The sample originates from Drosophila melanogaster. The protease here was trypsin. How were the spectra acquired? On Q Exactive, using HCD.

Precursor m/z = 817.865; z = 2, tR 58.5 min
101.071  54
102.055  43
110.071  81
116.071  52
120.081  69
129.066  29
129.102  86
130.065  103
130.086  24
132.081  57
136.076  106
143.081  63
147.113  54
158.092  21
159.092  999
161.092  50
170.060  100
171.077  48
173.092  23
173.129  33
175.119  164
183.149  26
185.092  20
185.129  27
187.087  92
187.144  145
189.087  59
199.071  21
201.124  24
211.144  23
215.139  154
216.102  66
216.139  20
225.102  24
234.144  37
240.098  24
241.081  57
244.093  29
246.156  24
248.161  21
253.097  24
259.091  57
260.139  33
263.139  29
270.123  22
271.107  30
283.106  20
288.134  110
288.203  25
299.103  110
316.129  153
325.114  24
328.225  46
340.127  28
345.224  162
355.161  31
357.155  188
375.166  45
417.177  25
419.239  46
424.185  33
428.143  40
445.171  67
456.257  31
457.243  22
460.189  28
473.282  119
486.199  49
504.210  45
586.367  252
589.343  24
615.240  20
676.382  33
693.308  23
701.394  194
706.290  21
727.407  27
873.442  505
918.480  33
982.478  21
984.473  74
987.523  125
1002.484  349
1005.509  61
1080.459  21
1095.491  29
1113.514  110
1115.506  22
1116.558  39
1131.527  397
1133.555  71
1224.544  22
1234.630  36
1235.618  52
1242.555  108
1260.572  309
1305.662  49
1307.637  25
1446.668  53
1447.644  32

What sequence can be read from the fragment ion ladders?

The precursor at m/z 817.865, charge 2+, has a neutral mass of 1633.715 Da.

y series, reading in from the C-terminus, initial value water plus a proton (19.018):
y1 175.119: +156.101 = R
y2 288.203: +113.084 = L/I
y3 345.224: +57.021 = G
y4 473.282: +128.058 = Q
y5 586.367: +113.085 = L/I
y6 701.394: +115.027 = D
y8 873.442: +172.048 = a gap consistent with D + G
y9 1002.484: +129.042 = E
y10 1131.527: +129.043 = E
y11 1260.572: +129.045 = E
Beyond the last y ion, up to the whole peptide (MH+): 374.15 = an open gap

Beginning at a proton (1.007), read the b ions from the N-terminus:
b2 189.087: +188.080 = a gap consistent with G + M, or S + T
b3 375.166: +186.079 = W
b4 504.210: +129.044 = E

Reading, N- to C-terminus: (188.080 Da)WEEE(172.048 Da)DLQGLR (unresolved stretches are given as masses). Mass does not tell L from I, so L stands for either.

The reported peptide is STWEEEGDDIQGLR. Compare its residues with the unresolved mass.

188.080: ST, 188.080 by calculation
172.048: GD, 172.048 by calculation
The peptide's calculated mass is 1633.722 Da.

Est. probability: 99%
Peak identities: imm W at 159.092, y8 at 873.442, y10 at 1131.527, y9 at 1002.484, y11 at 1260.572, y5 at 586.367, y6 at 701.394, b3-H2O at 357.155, y1 at 175.119, y3 at 345.224, WE internal at 316.129, y4 at 473.282, y10-H2O at 1113.514, TW internal at 288.134, y11-H2O at 1242.555, y9-H2O at 984.473, WEE internal at 445.171, b2 at 189.087, EE internal at 259.091, EE-H2O internal at 241.081, imm Q at 101.071, a2 at 161.092, b4-H2O at 486.199, b2-H2O at 171.077, b3 at 375.166, b4 at 504.210, imm E at 102.055, TW-CO internal at 260.139, y4-NH3 at 456.257, TWE internal at 417.177, y2 at 288.203, TW-H2O internal at 270.123, y1-NH3 at 158.092, b5-H2O at 615.240